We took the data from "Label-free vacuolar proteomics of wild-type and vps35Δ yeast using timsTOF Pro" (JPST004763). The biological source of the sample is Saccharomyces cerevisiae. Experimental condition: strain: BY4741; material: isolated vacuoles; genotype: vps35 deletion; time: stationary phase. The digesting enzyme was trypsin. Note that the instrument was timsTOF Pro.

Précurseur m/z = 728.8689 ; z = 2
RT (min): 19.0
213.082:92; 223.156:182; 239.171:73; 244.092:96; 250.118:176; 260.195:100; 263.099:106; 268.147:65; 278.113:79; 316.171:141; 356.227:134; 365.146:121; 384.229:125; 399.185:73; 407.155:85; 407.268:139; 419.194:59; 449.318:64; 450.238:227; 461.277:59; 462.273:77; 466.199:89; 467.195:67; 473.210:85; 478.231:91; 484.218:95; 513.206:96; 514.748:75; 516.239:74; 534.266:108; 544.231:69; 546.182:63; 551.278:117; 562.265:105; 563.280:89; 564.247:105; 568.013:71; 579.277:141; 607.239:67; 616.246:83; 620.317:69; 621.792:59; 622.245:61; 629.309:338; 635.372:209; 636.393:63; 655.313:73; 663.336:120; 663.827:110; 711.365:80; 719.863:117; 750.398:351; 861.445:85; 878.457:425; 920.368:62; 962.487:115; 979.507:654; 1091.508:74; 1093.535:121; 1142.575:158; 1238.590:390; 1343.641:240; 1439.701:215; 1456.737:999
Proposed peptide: LSNYTQDLDFIK
Certainty: 0.99
Mods: none; Chemical formula: C66H101N15O22; Error: -0.9 ppm; Share of listed intensity explained: 39%; Bond coverage: 8 of 11; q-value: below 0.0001; Protein's organism: Saccharomyces cerevisiae
Marked peaks: 979.507 y(8), 878.457 y(7), 1238.590 y(10)-H2O, 750.398 y(6), 1343.641 y(11), 635.372 y(5), 1142.575 y(9), 579.277 b(5), 407.268 y(3), 365.146 internal SNY, 551.278 a(5), 719.863 precursor-H2O++, 962.487 y(8)-NH3, 260.195 y(2), 478.231 b(4), 563.280 y(9)-NH3++, 861.445 y(7)-NH3